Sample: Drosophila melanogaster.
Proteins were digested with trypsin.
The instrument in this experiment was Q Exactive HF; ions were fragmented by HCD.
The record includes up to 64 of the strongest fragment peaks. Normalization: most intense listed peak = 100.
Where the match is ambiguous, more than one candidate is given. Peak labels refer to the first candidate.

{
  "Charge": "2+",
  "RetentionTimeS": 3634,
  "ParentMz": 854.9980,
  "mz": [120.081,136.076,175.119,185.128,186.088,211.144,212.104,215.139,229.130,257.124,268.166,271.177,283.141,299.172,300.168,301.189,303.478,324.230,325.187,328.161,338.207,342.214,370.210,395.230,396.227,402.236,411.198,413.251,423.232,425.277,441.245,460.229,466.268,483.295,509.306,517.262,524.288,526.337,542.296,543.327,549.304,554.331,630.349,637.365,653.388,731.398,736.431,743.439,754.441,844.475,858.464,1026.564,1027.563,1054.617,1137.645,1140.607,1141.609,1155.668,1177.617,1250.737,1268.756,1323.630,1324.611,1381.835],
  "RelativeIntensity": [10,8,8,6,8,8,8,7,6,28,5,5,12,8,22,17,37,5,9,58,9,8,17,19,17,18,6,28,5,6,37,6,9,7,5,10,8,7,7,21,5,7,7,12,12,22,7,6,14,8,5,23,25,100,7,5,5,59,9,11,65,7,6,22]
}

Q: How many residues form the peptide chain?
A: Length: 18 residues.

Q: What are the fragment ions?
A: 301.19 = y3 | 402.24 = y4 | 517.26 = y5 | 630.35 = y6 | 731.40 = y7 | 844.48 = y8 | 1054.62 = y10 | 1155.67 = y11 | 1268.76 = y12 | 1381.84 = y13 | 257.12 = b4 | 328.16 = b5 | 441.25 = b6 | 554.33 = b7 | 1137.65 = y11-H2O | 1250.74 = y12-H2O | 423.23 = b6-H2O | 637.37 = b8-H2O | 229.13 = a4 | 300.17 = a5 | 413.25 = a6 | 526.34 = a7 | 185.13 = internal AI | 186.09 = internal AGG | 211.14 = internal PL | 215.14 = internal LT | 299.17 = internal GGAI | 324.23 = internal PLI | 425.28 = internal ILTP | 653.39 = internal PLITLD

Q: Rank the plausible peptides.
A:
  AAGGAILTPLITLDTPGK	confident, 99%

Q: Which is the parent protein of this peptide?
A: LD36566p (CG1532, Q7K0S8), residues 226 to 243 (not unique: other genes encoding it, 1).